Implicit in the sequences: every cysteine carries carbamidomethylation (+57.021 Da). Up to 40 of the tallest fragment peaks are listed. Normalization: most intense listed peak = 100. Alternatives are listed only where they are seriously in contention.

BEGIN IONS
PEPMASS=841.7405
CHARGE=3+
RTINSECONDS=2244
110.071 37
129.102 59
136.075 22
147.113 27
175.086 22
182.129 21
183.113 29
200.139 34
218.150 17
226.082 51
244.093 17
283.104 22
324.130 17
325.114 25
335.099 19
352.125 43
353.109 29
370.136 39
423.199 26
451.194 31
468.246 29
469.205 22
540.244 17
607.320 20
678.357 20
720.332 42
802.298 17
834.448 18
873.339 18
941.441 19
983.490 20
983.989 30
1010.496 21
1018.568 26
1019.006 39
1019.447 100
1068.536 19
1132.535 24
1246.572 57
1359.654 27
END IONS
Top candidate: ENGSVALELNHINLPSDHDSYAK 99%
PTMs: none
Chemical formula: C108H167N31O39
Calculated mass: 2522.2037 Da
Precursor mass error: -1.6 ppm
Neutral mass: 2522.200 Da
Explained peaks: 110.07 [immonium H] | 129.10 [y1-H2O] | 136.08 [immonium Y] | 147.11 [y1] | 200.14 [y2-H2O] | 218.15 [y2] | 226.08 [b2-H2O] | 244.09 [b2] | 283.10 [b3-H2O] | 370.14 [b4-H2O] | 468.25 [y4] | 469.21 [b5-H2O] | 540.24 [b6-H2O] | 720.33 [y6] | 983.49 [y17^2] | 983.99 [y17^2+i] | 1019.01 [y18^2] | 1019.45 [y9] | 1068.54 [y19^2] | 1132.54 [y10] | 1246.57 [y11] | 1359.65 [y12]

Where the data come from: Sampled organism(s): Prevotella intermedia ATCC 25611 = DSM 20706. The sample: strain: ATCC 25611; medium: brain-heart infusion and tryptic soy broth with hemin, vitamin K and cysteine; time: 24 h growth. The protein sample was treated with trypsin for digestion. Measured on Orbitrap Fusion Lumos.